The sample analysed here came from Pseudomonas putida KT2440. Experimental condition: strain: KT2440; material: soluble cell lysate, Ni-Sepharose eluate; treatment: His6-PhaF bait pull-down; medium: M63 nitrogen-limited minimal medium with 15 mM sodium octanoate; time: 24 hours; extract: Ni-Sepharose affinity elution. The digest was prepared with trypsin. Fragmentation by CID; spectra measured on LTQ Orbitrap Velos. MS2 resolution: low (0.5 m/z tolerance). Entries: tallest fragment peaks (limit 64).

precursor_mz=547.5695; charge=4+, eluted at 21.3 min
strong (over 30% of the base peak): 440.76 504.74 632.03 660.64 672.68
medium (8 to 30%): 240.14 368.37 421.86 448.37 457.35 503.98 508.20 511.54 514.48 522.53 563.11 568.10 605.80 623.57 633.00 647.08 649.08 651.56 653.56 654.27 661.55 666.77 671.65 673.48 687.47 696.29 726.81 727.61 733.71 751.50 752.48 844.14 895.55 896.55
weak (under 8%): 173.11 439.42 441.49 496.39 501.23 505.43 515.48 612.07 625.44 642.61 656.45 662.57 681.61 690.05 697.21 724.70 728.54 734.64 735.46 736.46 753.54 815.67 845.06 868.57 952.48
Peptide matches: unknown
Precursor neutral mass: 2186.249 Da